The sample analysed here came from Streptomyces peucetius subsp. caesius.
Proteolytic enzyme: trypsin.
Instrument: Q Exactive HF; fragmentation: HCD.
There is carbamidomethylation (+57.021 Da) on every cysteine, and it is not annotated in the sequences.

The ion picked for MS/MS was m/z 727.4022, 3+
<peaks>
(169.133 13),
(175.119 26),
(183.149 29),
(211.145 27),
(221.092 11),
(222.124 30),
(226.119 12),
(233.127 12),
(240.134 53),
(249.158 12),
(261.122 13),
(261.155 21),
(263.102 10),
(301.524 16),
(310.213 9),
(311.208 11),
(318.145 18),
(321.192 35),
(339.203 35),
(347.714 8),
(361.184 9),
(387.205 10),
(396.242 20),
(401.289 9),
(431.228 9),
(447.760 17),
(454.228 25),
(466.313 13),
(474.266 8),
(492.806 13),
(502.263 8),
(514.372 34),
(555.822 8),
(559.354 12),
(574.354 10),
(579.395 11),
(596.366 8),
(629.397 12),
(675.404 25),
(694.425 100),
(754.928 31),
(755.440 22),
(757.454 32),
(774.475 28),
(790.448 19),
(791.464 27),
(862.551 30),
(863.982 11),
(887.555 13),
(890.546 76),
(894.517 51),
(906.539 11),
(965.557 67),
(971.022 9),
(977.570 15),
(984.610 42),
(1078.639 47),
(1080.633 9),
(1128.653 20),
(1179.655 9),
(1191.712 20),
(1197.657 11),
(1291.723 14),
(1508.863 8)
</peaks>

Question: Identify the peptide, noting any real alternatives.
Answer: (pyro)-QKVDFAGPYLLAHQDLLIR
Chance of being right: 0.99

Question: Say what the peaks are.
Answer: y1 = 175.12, b2-H2O = 222.12, internal-AGP = 226.12, internal-PY-CO = 233.13, b2 = 240.13, internal-PY = 261.12, internal-DF = 263.10, a3 = 311.21, internal-GPY = 318.15, b3-H2O = 321.19, b3 = 339.20, y3 = 401.29, internal-GPYL = 431.23, y7++ = 447.76, b4 = 454.23, y8-H2O++ = 474.27, y4 = 514.37, y10++ = 596.37, y5 = 629.40, y13++ = 754.93, y6 = 757.45, y14++ = 790.45, y15++ = 863.98, y7 = 894.52, y8 = 965.56, y17++ = 971.02, y9 = 1078.64, y10 = 1191.71, y13 = 1508.86
Probable second peptide in the scan: RPVIIDPVYGSPLVTSLINK (3+, m/z 727.76): y2 = 261.16, b4 = 466.31, y5 = 574.35, b5 = 579.40, y6 = 675.40, b6 = 694.43, y7 = 774.48, y8 = 887.56, b8 = 890.55, y9 = 984.61, b11 = 1197.66, y12 = 1291.72